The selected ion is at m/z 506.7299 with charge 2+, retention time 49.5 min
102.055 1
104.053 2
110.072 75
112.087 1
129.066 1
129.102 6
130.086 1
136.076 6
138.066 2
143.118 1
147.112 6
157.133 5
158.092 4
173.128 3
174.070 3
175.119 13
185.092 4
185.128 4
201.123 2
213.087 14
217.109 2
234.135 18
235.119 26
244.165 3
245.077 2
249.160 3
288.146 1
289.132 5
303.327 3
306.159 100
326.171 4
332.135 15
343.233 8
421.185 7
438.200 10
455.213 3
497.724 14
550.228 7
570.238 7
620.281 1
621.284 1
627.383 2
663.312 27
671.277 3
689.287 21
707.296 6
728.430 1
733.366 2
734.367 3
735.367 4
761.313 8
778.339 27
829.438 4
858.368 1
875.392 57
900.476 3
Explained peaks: E immonium 102.055, M immonium 104.053, H immonium 110.072, R-NH3 immonium 112.087, y1-NH3 158.092, y1 175.119, int(PD-CO) 185.092, int(PD) 213.087, b2-H2O 217.109, b2 235.119, int(ED) 245.077, y2-H2O 288.146, y2-NH3 289.132, y2 306.159, int(PDI) 326.171, b3-H2O 332.135, y3 421.185, y7(2+) 438.200, int(PDIE) 455.213, precursor-H2O(2+) 497.724, y4 550.228, int(PDIED) 570.238, y5 663.312, b6-H2O 689.287, b6 707.296, y6-NH3 761.313, y6 778.339, y7-NH3 858.368, y7 875.392
Peptide call: HPDIEDMR
Confidence: 99%
Also possible: none in contention
Formula: C41H65N13O15S
Precursor mass error: +0.9 ppm
Bond coverage: 7 of 7
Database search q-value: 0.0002

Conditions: Sample conditions: organism: microbial mat metagenome (Epsilon- and Gammaproteobacteria); material: filamentous microbial biofilm; setting: shallow-water marine gas vent, about 3 m depth; extract: total protein, Laemmli buffer and urea, in-gel trypsin digest; method: label-free nanoLC-MS/MS, C18, Q Exactive HF, data-dependent acquisition. Enzyme used for proteolysis: trypsin.